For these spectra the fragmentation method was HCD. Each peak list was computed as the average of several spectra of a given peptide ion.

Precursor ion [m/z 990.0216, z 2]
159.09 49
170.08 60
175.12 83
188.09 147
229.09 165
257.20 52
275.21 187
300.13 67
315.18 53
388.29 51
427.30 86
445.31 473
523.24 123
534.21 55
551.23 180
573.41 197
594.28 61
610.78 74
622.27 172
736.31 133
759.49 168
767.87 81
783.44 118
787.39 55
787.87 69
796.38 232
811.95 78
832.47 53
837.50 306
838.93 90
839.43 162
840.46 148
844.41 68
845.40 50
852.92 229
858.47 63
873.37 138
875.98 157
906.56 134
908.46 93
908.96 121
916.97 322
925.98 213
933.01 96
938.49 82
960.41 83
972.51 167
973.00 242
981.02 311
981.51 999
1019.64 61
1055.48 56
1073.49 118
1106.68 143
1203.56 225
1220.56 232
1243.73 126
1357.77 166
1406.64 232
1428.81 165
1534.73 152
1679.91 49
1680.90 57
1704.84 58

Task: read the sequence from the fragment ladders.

The precursor ion (m/z 990.0216, charge 2+) has a neutral mass of 1978.029 Da.

In the y series, reading runs from the C-terminus and begins at water plus a proton (19.018):
y2 275.21: +256.19 = possibly K + K
y3 388.29: +113.08 = L/I
y4 445.31: +57.02 = G
y5 573.41: +128.10 = K
y6 759.49: +186.08 = W
y7 906.56: +147.07 = F
y8 1019.64: +113.08 = L/I
y9 1106.68: +87.04 = S
y10 1243.73: +137.05 = H
y11 1357.77: +114.04 = N
y12 1428.81: +71.04 = A
y? 1679.91: +251.10 = possibly H + N
Beyond the last y ion, up to the whole peptide (MH+): 299.13 = an open gap

b series from the N-terminal end, starting value H+ (1.007):
b2 229.09: +228.08 = possibly M + P, or N + N
b3 300.13: +71.04 = A
b? 551.23: +251.10 = possibly H + N
b? 622.27: +71.04 = A
b? 736.31: +114.04 = N
b? 873.37: +137.06 = H
b? 960.41: +87.04 = S
b? 1073.49: +113.08 = L/I
b? 1220.56: +147.07 = F
b? 1406.64: +186.08 = W
b? 1534.73: +128.09 = K
b? 1704.84: +170.11 = possibly A + V, or G + L/I
From the last b ion to the whole peptide (MH+, less water): 256.19 = possibly K + K

Together the steps give (228.08 Da)A(251.10 Da)ANHSLFWKGL(256.19 Da), with each open stretch written as its mass. Mass does not tell L from I, so L stands for either.

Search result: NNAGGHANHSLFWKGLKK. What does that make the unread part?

228.08 Da is NN, whose residues add up to 228.086.
251.10 Da is GGH, whose residues add up to 251.102.
256.19 Da is KK, whose residues add up to 256.190.
Total: 1978.029 Da calculated, 1978.029 Da from the precursor.

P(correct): 0.99
Explained peaks: 159.09 is imm(W); 229.09 is b2; 257.20 is y2-H2O; 275.21 is y2; 300.13 is b3; 315.18 is internal WK; 388.29 is y3; 427.30 is y4-H2O; 445.31 is y4; 523.24 is a6; 534.21 is b6-NH3; 551.23 is b6; 573.41 is y5; 594.28 is a7; 610.78 is b12++; 622.27 is b7; 736.31 is b8; 759.49 is y6; 767.87 is b14++; 783.44 is y13++; 787.87 is b15-NH3++; 796.38 is b15++; 811.95 is y14++; 840.46 is y15++; 844.41 is b16-NH3++; 852.92 is b16++; 873.37 is b9; 875.98 is y16++; 906.56 is y7; 908.46 is b17-NH3++; 908.96 is b17-NH3++ isotope; 916.97 is b17++; 933.01 is y17++; 960.41 is b10; 981.02 is precursor-H2O++; 981.51 is precursor-NH3++; 1019.64 is y8; 1055.48 is b11-H2O; 1073.49 is b11; 1106.68 is y9; 1220.56 is b12; 1243.73 is y10; 1357.77 is y11; 1406.64 is b13; 1428.81 is y12; 1534.73 is b14; 1679.91 is y15; 1680.90 is y15 isotope; 1704.84 is b16